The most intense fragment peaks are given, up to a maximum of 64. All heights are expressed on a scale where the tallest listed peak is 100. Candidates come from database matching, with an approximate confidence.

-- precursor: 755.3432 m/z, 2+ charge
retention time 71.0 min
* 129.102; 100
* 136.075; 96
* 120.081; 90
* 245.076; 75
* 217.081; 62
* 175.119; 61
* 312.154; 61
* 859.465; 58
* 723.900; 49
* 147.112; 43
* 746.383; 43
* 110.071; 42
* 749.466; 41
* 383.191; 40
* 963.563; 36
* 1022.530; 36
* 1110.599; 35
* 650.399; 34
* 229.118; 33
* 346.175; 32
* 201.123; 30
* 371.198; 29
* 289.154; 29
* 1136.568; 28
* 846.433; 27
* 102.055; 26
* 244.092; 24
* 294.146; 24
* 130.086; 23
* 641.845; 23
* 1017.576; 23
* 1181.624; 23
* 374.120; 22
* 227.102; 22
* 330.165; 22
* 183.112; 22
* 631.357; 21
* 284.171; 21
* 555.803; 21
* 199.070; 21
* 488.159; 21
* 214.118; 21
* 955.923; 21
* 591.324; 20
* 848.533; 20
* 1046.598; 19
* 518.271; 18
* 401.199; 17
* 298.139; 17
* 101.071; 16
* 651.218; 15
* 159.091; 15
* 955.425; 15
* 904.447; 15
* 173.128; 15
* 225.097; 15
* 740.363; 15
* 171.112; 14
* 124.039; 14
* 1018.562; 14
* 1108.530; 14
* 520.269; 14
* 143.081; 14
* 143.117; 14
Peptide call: DEENYLDLFSHK (99%)
Calculated mass: 1508.6783 Da | Cleavages seen: 10 of 11 | From protein: KH domain-containing, RNA-binding, signal transduction-associated protein 1 (KHDRBS1, Q07666) | Residues: 141-152 | Organism: Homo sapiens | Order taken from the database: D1-E2
Peak assignments:
* 129.102; 100 [y1-H2O]
* 136.075; 96 [immonium Y]
* 120.081; 90 [immonium F]
* 245.076; 75 [b2]
* 217.081; 62 [a2]
* 175.119; 61 [?]
* 312.154; 61 [?]
* 859.465; 58 [y7]
* 723.900; 49 [?]
* 147.112; 43 [y1]
* 746.383; 43 [y6]
* 110.071; 42 [immonium H]
* 749.466; 41 [?]
* 383.191; 40 [?]
* 963.563; 36 [?]
* 1022.530; 36 [y8]
* 1110.599; 35 [?]
* 650.399; 34 [?]
* 229.118; 33 [?]
* 346.175; 32 [?]
* 201.123; 30 [?]
* 371.198; 29 [y3]
* 289.154; 29 [?]
* 1136.568; 28 [y9]
* 846.433; 27 [?]
* 102.055; 26 [immonium E]
* 244.092; 24 [?]
* 294.146; 24 [?]
* 130.086; 23 [y1-NH3]
* 641.845; 23 [?]
* 1017.576; 23 [?]
* 1181.624; 23 [?]
* 374.120; 22 [b3]
* 227.102; 22 [?]
* 330.165; 22 [?]
* 183.112; 22 [?]
* 631.357; 21 [y5]
* 284.171; 21 [y2]
* 555.803; 21 [?]
* 199.070; 21 [?]
* 488.159; 21 [b4]
* 214.118; 21 [?]
* 955.923; 21 [?]
* 591.324; 20 [?]
* 848.533; 20 [?]
* 1046.598; 19 [?]
* 518.271; 18 [y4]
* 401.199; 17 [?]
* 298.139; 17 [?]
* 101.071; 16 [?]
* 651.218; 15 [b5]
* 159.091; 15 [?]
* 955.425; 15 [?]
* 904.447; 15 [?]
* 173.128; 15 [?]
* 225.097; 15 [?]
* 740.363; 15 [?]
* 171.112; 14 [?]
* 124.039; 14 [?]
* 1018.562; 14 [?]
* 1108.530; 14 [?]
* 520.269; 14 [?]
* 143.081; 14 [?]
* 143.117; 14 [?]

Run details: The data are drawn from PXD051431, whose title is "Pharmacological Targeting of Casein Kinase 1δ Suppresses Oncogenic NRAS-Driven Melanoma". The sample originates from Homo sapiens. The sample: material: cells; treatment: bait: FLAG-S-USP46; extract: tandem affinity purification (anti-FLAG then S-protein). Digestion was done with trypsin. For these measurements the instrument was Q Exactive and fragmentation was done by HCD.